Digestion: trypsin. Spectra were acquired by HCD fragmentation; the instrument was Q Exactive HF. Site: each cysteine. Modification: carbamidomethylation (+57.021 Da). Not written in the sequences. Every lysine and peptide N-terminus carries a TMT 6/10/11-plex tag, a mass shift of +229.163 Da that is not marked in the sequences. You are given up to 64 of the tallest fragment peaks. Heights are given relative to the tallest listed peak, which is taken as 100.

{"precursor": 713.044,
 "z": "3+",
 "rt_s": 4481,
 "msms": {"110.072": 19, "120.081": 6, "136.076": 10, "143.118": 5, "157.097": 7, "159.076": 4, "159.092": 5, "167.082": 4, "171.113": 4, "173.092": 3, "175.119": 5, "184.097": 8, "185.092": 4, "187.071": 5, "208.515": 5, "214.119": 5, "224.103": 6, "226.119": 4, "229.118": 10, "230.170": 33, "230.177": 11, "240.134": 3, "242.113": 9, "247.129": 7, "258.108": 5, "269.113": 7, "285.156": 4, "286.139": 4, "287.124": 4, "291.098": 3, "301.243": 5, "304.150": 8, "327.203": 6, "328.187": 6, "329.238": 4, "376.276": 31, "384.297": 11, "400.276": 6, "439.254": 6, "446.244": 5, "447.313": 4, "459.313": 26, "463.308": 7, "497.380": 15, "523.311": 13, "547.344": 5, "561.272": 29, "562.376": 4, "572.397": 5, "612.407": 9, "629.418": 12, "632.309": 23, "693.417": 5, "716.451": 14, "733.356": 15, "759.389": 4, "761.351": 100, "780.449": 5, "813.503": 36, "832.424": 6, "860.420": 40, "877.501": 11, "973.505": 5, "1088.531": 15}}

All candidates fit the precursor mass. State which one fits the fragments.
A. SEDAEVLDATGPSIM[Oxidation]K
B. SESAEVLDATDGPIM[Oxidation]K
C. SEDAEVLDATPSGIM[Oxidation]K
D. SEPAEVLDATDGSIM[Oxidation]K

Answer: C

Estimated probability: 99%
Assigned peaks: 761.351 b5; 860.420 b6; 813.503 y6-CH4SO; 230.170 tag ion; 376.276 y1; 561.272 b3; 459.313 y2-CH4SO; 632.309 b4; 733.356 a5; 1088.531 b8; 716.451 y5-CH4SO; 523.311 y2; 629.418 y4-CH4SO; 877.501 y6; 229.118 internal-EV; 242.113 internal-PSG; 157.097 internal-PS-CO; 832.424 a6; 224.103 internal-PSG-H2O; 439.254 y6²⁺; 328.187 internal-VLD; 446.244 b2; 693.417 y4; 973.505 b7; 572.397 y3-CH4SO; 143.118 internal-GI-CO; 187.071 internal-DA; 780.449 y5; 185.092 internal-PS; 286.139 internal-TPS; 167.082 internal-PS-H2O; 159.076 internal-DA-CO; 171.113 internal-GI; 173.092 internal-AT